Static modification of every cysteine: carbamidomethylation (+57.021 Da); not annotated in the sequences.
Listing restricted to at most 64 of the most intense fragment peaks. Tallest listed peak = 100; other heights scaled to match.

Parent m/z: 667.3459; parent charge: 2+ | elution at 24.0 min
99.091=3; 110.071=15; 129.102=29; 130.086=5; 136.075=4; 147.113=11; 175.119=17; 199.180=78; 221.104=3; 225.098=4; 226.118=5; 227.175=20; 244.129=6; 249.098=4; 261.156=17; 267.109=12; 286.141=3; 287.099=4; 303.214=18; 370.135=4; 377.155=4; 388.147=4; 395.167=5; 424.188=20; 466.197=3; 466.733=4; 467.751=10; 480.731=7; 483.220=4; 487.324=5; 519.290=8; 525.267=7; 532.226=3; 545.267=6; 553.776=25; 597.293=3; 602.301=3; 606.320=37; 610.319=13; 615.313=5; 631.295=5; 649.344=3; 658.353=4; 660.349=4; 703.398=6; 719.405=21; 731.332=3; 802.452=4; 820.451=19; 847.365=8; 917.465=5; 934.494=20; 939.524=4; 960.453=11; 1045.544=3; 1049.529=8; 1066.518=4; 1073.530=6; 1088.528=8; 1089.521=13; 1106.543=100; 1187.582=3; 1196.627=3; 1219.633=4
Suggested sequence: HEQHVTDLINK - near certain, 99%
PTMs: none
Formula: C57H92N18O19
Theoretical neutral mass: 1332.6786 Da
Intensity explained: 27%
Bonds covered: 9 of 10
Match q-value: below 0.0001
Observed mass: 1332.677 Da
Fragment ions:
99.091=3 = ?; 110.071=15 = imm H; 129.102=29 = y1-18; 130.086=5 = y1-17; 136.075=4 = ?; 147.113=11 = y1; 175.119=17 = ?; 199.180=78 = ?; 221.104=3 = ?; 225.098=4 = ?; 226.118=5 = ?; 227.175=20 = ?; 244.129=6 = y2-17; 249.098=4 = b2-18; 261.156=17 = y2; 267.109=12 = b2; 286.141=3 = ?; 287.099=4 = ?; 303.214=18 = ?; 370.135=4 = ?; 377.155=4 = b3-18; 388.147=4 = ?; 395.167=5 = b3; 424.188=20 = b7^2+; 466.197=3 = ?; 466.733=4 = ?; 467.751=10 = ?; 480.731=7 = b8^2+; 483.220=4 = ?; 487.324=5 = y4; 519.290=8 = ?; 525.267=7 = ?; 532.226=3 = b4; 545.267=6 = ?; 553.776=25 = ?; 597.293=3 = ?; 602.301=3 = ?; 606.320=37 = ?; 610.319=13 = ?; 615.313=5 = ?; 631.295=5 = b5; 649.344=3 = ?; 658.353=4 = ?; 660.349=4 = ?; 703.398=6 = y6; 719.405=21 = ?; 731.332=3 = ?; 802.452=4 = ?; 820.451=19 = ?; 847.365=8 = b7; 917.465=5 = ?; 934.494=20 = ?; 939.524=4 = y8; 960.453=11 = b8; 1045.544=3 = a9; 1049.529=8 = ?; 1066.518=4 = ?; 1073.530=6 = b9; 1088.528=8 = ?; 1089.521=13 = ?; 1106.543=100 = ?; 1187.582=3 = b10; 1196.627=3 = y10; 1219.633=4 = ?
Another precursor seems to contribute: LIGDNTISSEKR (2+, m/z 666.86): y1 175.119, b2 227.175, y2 303.214, y4 519.290, y5 606.320, y6 719.405, y7 820.451, y8 934.494, y9 1049.529, y10 1106.543, y11 1219.633

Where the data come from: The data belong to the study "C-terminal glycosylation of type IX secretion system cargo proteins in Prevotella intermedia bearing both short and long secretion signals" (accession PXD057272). This sample is of Prevotella intermedia ATCC 25611 = DSM 20706 origin. Conditions of this sample: strain: ATCC 25611; medium: brain-heart infusion and tryptic soy broth with hemin, vitamin K and cysteine; time: 24 h growth. The sample was digested using trypsin. Analysis was carried out on Orbitrap Fusion Lumos.